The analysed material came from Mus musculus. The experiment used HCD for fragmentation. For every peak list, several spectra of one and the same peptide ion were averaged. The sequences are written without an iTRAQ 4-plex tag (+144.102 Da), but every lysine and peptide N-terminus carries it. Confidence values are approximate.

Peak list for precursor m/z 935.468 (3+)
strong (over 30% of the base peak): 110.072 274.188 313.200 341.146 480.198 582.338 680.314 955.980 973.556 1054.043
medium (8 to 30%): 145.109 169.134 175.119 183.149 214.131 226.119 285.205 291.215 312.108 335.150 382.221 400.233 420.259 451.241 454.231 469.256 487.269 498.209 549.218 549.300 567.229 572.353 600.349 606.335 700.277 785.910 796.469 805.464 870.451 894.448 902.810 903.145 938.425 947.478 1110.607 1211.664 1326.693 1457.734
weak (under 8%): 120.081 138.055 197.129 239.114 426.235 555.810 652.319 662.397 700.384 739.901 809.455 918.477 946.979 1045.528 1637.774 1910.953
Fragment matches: 175.119 is y1+ +R | 274.188 is y2+ +V | 805.464 is y6+ | 973.556 is y8+ +PA | 1110.607 is y9+ +H | 555.810 is y9++ | 1211.664 is y10+ +T | 606.335 is y10++ | 1326.693 is y11+ +D | 1457.734 is y12+ +M | 785.910 is y13++ +I | 1910.953 is y16+ +PQD | 955.980 is y16++ | 1054.043 is y18++ +PV | 312.108 is b1+ +S[Phospho] | 498.209 is b3+ +VS | 894.448 is b7+ | 946.979 is y16-H2O++ | 1045.528 is y18-NH3++ | 313.200 is b2-H3PO4+ | 400.233 is b3-H3PO4+ | 480.198 is b3-H2O+ | 567.229 is b4-H2O+ | 600.349 is b5-H3PO4+ | 680.314 is b5-H2O+ | 796.469 is b7-H3PO4+ | 902.810 is precursor-H3PO4+++ | 169.134 is int(PV-CO) | 197.129 is int(PV) | 226.119 is int(PQ) | 239.114 is int(TH) | 341.146 is int(PQD) | 454.231 is int(PQDI) | 700.384 is int(PASGKD) | 110.072 is imm H | 145.109 is tag ion | 903.145 is precursor-H3PO4+++ isotope | 947.478 is y16-H2O++ isotope
Likeliest peptide: S[Phospho]VSSIPVPQDIMDTHPASGKDVR (prob. 0.99)
Mods: phosphorylation on S1; Molecular formula: C111[13C]6H195N32[15N]2O41PS; Backbone bonds with an ion: 13 of 22; Source protein: Autophagy-related protein 16-1 (Atg16l1, Q8C0J2); Residues: 287-309; Protein's organism: Mus musculus; Order taken from the database: V2-S3, S4-I5, P6-V7, P8-D10, P16-A17, S18-D21